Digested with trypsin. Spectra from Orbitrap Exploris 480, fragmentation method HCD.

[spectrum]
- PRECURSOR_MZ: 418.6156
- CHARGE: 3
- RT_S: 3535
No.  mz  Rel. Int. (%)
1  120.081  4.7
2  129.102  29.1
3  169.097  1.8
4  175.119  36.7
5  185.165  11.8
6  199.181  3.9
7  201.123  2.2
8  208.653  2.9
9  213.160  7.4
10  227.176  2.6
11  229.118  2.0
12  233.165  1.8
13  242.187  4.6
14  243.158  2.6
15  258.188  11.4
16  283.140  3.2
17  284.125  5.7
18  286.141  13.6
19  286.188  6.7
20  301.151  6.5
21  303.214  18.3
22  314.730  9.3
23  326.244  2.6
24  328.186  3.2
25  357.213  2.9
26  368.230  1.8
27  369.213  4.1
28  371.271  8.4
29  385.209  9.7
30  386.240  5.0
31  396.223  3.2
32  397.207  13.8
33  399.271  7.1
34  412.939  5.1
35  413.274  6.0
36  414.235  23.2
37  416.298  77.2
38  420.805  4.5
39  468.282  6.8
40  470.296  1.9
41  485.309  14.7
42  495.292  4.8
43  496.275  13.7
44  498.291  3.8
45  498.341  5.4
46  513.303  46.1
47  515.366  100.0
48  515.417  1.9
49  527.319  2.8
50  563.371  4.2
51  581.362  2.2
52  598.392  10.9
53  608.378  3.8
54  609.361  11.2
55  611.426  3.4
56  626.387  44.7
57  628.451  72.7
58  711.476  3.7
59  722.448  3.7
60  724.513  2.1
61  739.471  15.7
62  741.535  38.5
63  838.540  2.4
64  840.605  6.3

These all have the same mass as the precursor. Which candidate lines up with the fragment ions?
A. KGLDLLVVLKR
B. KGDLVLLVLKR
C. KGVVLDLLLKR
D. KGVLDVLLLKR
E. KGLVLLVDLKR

The peptide is KGDLVLLVLKR (B).

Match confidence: 0.99
Fragment ions: 515.366 y4, 416.298 y3, 628.451 y5, 513.303 b5, 626.387 b6, 741.535 y6, 175.119 y1, 414.235 b4, 303.214 y2, 739.471 b7, 485.309 a5, 397.207 b4-NH3, 496.275 b5-NH3, 286.141 internal GDL, 185.165 internal LV-CO, 258.188 y4^2, 609.361 b6-NH3, 598.392 a6, 385.209 internal GDLV, 314.730 y5^2, 371.271 y6^2, 213.160 internal LV, 399.271 y3-NH3, 286.188 y2-NH3, 301.151 b3, 840.605 y7, 413.274 precursor-NH3^3 M+1, 284.125 b3-NH3, 498.341 y4-NH3, 412.939 precursor-NH3^3, 386.240 a4, 495.292 b5-H2O, 242.187 internal LK, 420.805 y7^2, 563.371 y10^2, 199.181 internal LL-CO, 608.378 b6-H2O, 722.448 b7-NH3, 711.476 a7, 611.426 y5-NH3, 283.140 b3-H2O, 396.223 b4-H2O, 328.186 internal DLV, 208.653 y3^2, 326.244 internal LVL, 227.176 internal LL, 838.540 b8, 201.123 internal DL-CO, 724.513 y6-NH3, 229.118 internal DL, 169.097 b2-NH3